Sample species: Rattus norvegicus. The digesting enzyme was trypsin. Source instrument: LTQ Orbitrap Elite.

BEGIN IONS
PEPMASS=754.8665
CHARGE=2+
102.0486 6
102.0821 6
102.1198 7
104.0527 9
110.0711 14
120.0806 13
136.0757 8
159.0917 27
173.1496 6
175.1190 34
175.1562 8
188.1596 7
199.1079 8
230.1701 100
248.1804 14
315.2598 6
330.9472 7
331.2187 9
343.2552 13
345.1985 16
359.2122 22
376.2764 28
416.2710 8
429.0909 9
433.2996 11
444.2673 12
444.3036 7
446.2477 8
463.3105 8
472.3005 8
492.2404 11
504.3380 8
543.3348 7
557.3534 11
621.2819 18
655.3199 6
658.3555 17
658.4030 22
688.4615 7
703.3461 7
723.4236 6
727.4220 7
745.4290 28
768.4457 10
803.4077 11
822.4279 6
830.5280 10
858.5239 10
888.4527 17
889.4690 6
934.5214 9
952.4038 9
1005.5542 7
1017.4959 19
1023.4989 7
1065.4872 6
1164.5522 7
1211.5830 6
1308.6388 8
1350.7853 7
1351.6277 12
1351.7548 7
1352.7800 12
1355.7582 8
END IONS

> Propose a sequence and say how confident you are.
(tmt)-DVLSEDEWMR
Probability: 99%

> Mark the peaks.
104.0527 imm(M); 159.0917 imm(W); 175.1190 y1; 230.1701 intact tag; 345.1985 b1; 416.2710 a2; 444.2673 b2; 492.2404 y3; 557.3534 b3; 621.2819 y4; 888.4527 b6; 1017.4959 b7; 1164.5522 y9